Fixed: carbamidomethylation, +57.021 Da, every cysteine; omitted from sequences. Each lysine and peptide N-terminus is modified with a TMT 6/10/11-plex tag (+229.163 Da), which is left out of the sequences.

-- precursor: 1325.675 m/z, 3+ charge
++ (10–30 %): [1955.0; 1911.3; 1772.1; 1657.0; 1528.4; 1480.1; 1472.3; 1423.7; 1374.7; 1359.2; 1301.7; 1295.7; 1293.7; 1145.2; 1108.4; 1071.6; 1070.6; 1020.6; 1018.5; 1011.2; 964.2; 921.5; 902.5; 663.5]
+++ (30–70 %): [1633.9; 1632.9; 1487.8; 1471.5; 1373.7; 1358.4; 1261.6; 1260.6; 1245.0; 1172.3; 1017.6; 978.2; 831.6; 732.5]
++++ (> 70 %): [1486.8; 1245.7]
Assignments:
y4 663.5
y6 921.5
y7 1020.6
y9 1293.7
y12 1632.9
y15^2 1011.2
y19^2 1245.0
y20^2 1301.7
y21^2 1358.4
y23^2 1480.1
b5 732.5
b6 831.6
b7 902.5
b8 1017.6
b10 1260.6
b11 1373.7
b12 1486.8
b16 1955.0
b16^2 978.2
b18^2 1108.4
b19^2 1172.3
b27^2 1657.0
b29^2 1772.1
y16-H2O^2 1070.6
b8 iso1 1018.5
b10 iso1 1261.6
b11 iso1 1374.7
b12 iso1 1487.8
y12 iso1 1633.9
Plausible peptides:
- SSSLQVADQDLLPSFHPYQPLECIVEETEGK, high, 99%
Mods: only the fixed ones; Formula: C170[13C]8H278N40[15N]2O58S; Monoisotopic mass: 3974.0025 Da; Explained intensity: 79%; Protein: Ankyrin repeat and KH domain-containing protein 1 (ANKHD1, Q8IWZ3); Residues: 755-785; Species: Homo sapiens; Precursor neutral mass: 3974.003 Da; Order taken from the database: S1-Q5, Q9-D10, P13-H16, P17-Y18, P20-E22, C23-I24, T28-E29, G30-K31

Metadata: The biological source of the sample is Homo sapiens. Proteins were proteolysed with trypsin. Acquisition: CID on Orbitrap Fusion Lumos. Expect fragment mass errors of up to 0.5 m/z.